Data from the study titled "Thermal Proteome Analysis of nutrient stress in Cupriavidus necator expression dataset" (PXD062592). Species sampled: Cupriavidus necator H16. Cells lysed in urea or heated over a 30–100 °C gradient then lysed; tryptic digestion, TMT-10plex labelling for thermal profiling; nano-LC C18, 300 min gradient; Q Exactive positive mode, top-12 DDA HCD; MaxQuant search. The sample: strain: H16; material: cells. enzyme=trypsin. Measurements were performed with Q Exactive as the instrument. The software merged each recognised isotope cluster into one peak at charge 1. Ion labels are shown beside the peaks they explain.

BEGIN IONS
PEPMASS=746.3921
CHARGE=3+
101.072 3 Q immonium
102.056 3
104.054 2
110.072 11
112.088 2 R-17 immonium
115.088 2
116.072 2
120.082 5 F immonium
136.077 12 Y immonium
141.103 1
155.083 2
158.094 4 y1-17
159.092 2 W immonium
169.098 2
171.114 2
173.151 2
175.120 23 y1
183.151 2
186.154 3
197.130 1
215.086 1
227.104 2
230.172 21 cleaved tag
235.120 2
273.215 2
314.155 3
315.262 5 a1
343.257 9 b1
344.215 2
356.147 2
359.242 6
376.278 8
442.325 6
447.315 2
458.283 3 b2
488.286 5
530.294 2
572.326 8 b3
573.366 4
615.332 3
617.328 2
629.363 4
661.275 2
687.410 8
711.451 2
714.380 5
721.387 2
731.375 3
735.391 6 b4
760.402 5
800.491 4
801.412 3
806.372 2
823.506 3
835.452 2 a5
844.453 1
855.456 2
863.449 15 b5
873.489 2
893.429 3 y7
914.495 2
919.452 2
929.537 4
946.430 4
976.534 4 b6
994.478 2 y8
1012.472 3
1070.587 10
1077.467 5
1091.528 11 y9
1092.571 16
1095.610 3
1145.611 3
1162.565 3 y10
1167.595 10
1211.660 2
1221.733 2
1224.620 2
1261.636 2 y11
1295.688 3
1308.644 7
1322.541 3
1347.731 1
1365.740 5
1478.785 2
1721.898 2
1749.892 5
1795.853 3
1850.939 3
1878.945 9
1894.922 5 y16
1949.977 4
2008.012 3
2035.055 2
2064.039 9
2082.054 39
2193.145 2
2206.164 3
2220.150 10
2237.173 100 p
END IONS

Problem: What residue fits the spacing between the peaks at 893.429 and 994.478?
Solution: Spacing 101.049 -> threonine (T), residue mass 101.048.

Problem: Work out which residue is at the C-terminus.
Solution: It is arginine (R).

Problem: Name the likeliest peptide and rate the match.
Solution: [TMT6plex]-IDNYQIVAPTSWNFSPR 0.99

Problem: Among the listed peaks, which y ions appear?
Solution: y1, y7, y8, y9, y10, y11 and y16.

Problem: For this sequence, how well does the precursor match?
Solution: Computed m/z 746.3899, giving +2.9 ppm error.

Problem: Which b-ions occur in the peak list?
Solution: b1, b2, b3, b4, b5 and b6.

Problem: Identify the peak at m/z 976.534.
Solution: m/z: 976.534 | Ion: b6 | Description: the first 6 residues (IDNYQI), charge 1+